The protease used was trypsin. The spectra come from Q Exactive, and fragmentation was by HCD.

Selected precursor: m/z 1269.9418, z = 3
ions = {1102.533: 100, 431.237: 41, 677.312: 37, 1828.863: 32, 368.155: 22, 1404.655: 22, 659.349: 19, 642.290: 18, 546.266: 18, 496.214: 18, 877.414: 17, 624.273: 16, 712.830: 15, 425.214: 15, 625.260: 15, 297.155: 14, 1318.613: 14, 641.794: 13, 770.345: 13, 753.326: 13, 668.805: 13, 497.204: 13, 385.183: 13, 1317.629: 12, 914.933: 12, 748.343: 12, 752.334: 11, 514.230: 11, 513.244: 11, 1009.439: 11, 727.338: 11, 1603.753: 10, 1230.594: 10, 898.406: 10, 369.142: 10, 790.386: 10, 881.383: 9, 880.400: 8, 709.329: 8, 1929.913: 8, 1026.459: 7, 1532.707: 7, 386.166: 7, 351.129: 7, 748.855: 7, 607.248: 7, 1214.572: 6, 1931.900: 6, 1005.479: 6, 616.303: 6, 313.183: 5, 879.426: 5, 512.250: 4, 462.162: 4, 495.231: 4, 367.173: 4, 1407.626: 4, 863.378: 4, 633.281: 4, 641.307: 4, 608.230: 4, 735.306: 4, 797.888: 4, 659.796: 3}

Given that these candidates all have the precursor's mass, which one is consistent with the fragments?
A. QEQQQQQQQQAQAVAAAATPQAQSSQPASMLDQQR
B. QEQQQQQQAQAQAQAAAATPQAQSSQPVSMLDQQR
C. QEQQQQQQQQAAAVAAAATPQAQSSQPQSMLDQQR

Choice C (QEQQQQQQQQAAAVAAAATPQAQSSQPQSMLDQQR). b and y ions matched to peaks: 11 for A, 11 for B and 21 for C.

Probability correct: 0.99
Matched peaks: 297.16 [internal PQA] | 368.16 [b3-H2O] | 369.14 [b3-NH3] | 385.18 [internal QQQ] | 386.17 [b3] | 425.21 [internal PQAQ] | 431.24 [y3] | 496.21 [b4-H2O] | 497.20 [b4-NH3] | 512.25 [internal PQAQS] | 513.24 [internal QQQQ] | 514.23 [b4] | 546.27 [y4] | 624.27 [b5-H2O] | 625.26 [b5-NH3] | 642.29 [b5] | 659.35 [y5] | 752.33 [b6-H2O] | 753.33 [b6-NH3] | 770.35 [b6] | 790.39 [y6] | 877.41 [y7] | 880.40 [b7-H2O] | 881.38 [b7-NH3] | 898.41 [b7] | 914.93 [y16++] | 1005.48 [y8] | 1009.44 [b8-NH3] | 1026.46 [b8] | 1102.53 [y9] | 1230.59 [y10] | 1317.63 [y11] | 1404.66 [y12] | 1407.63 [b12-NH3] | 1532.71 [y13] | 1603.75 [y14] | 1828.86 [y16] | 1929.91 [y17]